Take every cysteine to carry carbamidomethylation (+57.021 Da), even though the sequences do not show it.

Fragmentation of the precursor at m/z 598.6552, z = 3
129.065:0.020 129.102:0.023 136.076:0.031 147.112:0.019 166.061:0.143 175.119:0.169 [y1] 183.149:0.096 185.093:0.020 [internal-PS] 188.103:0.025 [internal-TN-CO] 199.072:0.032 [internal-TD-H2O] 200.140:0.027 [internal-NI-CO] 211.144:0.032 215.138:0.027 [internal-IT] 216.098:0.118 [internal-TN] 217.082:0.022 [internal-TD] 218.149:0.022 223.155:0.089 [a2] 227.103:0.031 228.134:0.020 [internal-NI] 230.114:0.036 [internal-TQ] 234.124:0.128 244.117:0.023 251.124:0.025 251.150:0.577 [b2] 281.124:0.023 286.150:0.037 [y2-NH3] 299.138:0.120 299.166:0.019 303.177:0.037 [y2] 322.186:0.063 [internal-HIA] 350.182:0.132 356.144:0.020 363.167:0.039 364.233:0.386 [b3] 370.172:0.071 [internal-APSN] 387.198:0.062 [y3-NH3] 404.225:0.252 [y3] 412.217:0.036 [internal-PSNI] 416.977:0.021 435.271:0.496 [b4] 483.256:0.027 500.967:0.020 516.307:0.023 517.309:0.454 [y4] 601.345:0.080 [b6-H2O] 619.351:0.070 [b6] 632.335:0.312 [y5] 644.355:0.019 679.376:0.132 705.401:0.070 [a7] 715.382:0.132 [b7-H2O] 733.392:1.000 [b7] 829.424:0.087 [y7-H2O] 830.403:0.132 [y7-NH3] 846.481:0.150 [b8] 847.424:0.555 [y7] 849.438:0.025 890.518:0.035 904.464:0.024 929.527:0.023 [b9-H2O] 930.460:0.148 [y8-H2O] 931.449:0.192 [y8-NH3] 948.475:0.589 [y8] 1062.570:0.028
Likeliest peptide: IHIAPSNITNTDITQR
Reliability: confident
Modifications: none
Calculated mass: 1792.9432 Da
Precursor mass error: +0.3 ppm
Matched intensity: 84%
Protein: DEAD-box ATP-dependent RNA helicase RhpA (rhpA, O25029)
Residues: 220-235
Observed mass: 1792.944 Da

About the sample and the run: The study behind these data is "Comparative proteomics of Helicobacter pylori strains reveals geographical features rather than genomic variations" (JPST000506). Recorded for this sample: organism: Helicobacter pylori. Protease for the digest: trypsin.